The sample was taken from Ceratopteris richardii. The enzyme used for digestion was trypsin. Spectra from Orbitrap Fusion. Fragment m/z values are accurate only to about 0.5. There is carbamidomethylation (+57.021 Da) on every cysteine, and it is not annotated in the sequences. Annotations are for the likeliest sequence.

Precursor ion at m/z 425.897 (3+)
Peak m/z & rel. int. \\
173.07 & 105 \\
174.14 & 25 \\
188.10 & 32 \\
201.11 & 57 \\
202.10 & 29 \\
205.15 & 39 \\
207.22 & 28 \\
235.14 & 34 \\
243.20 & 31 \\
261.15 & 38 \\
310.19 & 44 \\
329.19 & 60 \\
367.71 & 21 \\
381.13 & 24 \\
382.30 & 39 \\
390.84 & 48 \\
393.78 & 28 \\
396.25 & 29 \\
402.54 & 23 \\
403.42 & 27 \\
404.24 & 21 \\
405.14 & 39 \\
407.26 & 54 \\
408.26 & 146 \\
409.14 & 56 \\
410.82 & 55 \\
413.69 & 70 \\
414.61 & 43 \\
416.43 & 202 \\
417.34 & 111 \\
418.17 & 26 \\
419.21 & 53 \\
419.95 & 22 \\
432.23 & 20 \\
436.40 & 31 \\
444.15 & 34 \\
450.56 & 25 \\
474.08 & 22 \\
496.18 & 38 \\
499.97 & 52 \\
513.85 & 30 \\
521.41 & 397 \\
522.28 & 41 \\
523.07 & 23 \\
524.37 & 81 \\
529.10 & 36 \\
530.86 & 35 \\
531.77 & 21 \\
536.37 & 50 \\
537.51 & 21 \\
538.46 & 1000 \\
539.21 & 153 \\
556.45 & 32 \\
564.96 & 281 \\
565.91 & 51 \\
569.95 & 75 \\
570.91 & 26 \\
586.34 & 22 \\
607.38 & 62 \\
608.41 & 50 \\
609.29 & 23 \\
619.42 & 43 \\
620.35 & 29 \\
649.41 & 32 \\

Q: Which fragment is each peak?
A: y5 = 619.42 | y9++ = 521.41 | y10++ +S = 564.96 | b2 +FS = 235.14 | b4 +GL = 405.14 | b5-H2O = 524.37

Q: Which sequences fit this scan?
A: FSGLHDPLYVK
Match confidence: 95%
Alternative assignments: none